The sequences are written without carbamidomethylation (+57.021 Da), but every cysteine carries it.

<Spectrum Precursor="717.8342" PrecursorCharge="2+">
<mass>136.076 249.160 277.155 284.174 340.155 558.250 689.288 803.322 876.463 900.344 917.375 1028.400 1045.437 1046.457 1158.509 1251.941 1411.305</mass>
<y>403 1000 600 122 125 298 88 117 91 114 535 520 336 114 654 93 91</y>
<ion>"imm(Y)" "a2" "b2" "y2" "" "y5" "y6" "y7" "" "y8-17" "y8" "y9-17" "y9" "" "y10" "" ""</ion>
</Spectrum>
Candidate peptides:
1. YIIQNNMGGCHK (0.99)
PTMs: only the fixed ones | Chemical formula: C60H95N19O18S2 | Calculated mass: 1433.6544 Da | Matched intensity: 90% | Backbone bonds with an ion: 7 of 11 | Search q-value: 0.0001 | Measured neutral mass: 1433.654 Da

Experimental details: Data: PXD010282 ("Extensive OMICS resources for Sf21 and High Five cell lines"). The study covers Spodoptera frugiperda and Trichoplusia ni. Experimental condition: strain: High Five; material: cells; extract: tryptic peptides, high pH reversed-phase prefractionated; method: MaxQuant Andromeda peak list, HCD FTMS. Protease for the digest: trypsin. The peak lists were processed by MaxQuant, which moves fragments of known charge to their 1+ m/z.